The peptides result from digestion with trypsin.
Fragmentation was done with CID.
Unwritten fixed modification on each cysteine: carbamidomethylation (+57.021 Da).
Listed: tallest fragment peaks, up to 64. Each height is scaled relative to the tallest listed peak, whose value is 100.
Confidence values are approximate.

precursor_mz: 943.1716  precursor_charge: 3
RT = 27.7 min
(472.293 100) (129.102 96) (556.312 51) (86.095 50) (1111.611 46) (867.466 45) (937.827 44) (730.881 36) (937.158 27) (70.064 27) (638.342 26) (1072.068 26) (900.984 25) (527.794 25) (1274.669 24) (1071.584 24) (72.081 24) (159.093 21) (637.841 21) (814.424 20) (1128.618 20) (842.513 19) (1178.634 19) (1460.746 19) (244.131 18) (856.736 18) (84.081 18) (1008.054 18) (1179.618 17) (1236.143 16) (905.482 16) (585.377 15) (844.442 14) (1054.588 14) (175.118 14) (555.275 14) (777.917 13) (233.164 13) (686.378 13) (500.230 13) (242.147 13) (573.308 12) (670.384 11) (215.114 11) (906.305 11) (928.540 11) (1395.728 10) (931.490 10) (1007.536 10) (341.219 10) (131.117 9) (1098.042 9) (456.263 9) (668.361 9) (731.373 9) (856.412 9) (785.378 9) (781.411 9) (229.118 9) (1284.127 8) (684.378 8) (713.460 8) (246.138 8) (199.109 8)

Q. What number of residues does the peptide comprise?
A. Length: 24 residues.

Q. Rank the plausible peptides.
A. LDKDTLQNVLQVWYGPDEKIPSIR
Estimated confidence: 0.99

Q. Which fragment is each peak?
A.
175.118  y1
472.293  y4
585.377  y5
713.460  y6
842.513  y7
1054.588  y9
527.794  y9^2
1111.611  y10
556.312  y10^2
1274.669  y11
637.841  y11^2
1460.746  y12
730.881  y12^2
844.442  y14^2
900.984  y15^2
1007.536  y17^2
1071.584  y18^2
1236.143  y21^2
905.482  y23^3
229.118  b2
686.378  b6
814.424  b7
684.378  b12^2
1178.634  b20^2
555.275  b5-H2O
668.361  b6-H2O
937.158  prec-H2O^3
242.147  int LQ
244.131  int DK
341.219  int VLQ
70.064  Imm-P
72.081  Imm-V
84.081  Imm-K-NH3
86.095  Imm-L/I
159.093  Imm-W
638.342  y11^2+i